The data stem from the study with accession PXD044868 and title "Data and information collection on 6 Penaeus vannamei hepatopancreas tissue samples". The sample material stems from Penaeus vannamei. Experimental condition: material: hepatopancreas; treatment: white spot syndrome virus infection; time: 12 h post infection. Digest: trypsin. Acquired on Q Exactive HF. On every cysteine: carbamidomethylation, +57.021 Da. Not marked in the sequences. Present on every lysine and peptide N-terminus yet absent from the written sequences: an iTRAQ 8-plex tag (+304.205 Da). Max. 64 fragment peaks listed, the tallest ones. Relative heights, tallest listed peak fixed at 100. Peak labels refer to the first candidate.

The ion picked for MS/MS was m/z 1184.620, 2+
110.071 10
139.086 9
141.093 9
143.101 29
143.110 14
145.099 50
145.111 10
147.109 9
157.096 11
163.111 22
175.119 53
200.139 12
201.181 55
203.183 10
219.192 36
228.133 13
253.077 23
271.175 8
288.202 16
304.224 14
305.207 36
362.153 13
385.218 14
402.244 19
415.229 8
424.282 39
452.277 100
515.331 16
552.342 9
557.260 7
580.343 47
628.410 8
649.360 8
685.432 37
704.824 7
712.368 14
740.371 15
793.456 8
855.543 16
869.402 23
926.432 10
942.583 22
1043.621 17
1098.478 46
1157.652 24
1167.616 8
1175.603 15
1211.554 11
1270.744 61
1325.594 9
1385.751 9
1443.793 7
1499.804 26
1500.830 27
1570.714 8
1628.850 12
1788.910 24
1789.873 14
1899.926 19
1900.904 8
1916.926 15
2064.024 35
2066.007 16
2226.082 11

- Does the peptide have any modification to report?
  No modifications to list.

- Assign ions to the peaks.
  175.119  y1
288.202  y2
402.244  y3
515.331  y4
628.410  y5
685.432  y6
855.543  y8
942.583  y9
1043.621  y10
1157.652  y11
1270.744  y12
1385.751  y13
1499.804  y15
1628.850  y16
1788.910  y17
1916.926  y18
452.277  b1
580.343  b2
740.371  b3
869.402  b4
926.432  b5
1098.478  b7
1211.554  b8
1325.594  b9
1570.714  b12
271.175  y2-NH3
385.218  y3-NH3
1899.926  y18-NH3
2064.024  b17-NH3
424.282  a1
552.342  a2
712.368  a3
1175.603  p-H2O^2
200.139  internal IN-CO
228.133  internal IN

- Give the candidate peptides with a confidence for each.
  {"FQCEGGDINTSGIGLINIR": 0.99}

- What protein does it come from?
  Masquerade-like protein (C7M84_000416, A0A3R7N9H7), residues 186 to 204.

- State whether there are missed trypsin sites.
  It has none.

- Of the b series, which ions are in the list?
  b1, b2, b3, b4, b5, b7, b8, b9 and b12.

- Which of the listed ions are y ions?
  y1, y2, y3, y4, y5, y6, y8, y9, y10, y11, y12, y13, y15, y16, y17 and y18.